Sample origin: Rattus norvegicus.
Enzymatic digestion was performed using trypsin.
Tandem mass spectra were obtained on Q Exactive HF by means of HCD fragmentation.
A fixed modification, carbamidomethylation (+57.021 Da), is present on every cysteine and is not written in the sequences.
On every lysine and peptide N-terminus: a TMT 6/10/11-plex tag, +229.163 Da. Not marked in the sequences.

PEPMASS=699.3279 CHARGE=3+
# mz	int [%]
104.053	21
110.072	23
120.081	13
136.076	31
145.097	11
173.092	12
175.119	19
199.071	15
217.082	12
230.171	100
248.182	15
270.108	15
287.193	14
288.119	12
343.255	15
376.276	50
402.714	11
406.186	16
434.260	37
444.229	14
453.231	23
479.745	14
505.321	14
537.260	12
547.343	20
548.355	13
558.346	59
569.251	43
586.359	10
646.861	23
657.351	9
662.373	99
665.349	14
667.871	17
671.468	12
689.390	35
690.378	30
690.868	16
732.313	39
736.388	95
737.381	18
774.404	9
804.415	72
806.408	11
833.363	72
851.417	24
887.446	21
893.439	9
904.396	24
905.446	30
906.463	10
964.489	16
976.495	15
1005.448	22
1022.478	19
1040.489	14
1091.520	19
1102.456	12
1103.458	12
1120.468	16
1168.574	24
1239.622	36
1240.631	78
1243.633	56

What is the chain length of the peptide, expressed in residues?
Length: 16 residues.

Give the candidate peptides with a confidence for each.
ITNMDTADTATYYCAR
Estimated confidence: 99%

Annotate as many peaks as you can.
immonium M 104.053 | immonium Y 136.076 | y1 175.119 | cleaved tag 230.171 | internal DTA-H2O 270.108 | internal DTA 288.119 | b1 343.255 | y3 406.186 | b3 558.346 | y4 569.251 | b4 689.390 | y5 732.313 | b5 804.415 | y6 833.363 | b6-H2O 887.446 | y7 904.396 | b6 905.446 | b7 976.495 | y8 1005.448 | b8 1091.520 | y9-H2O 1102.456 | y9-NH3 1103.458 | y9 1120.468
Probable second peptide in the scan: GFLDACEK/2 at m/z 699.38, with y1 376.276 | b2 434.260 | y2 505.321 | b3 547.343 | b4 662.373 | y3 665.349 | y4 736.388 | y5 851.417 | b6 893.439 | b7 1022.478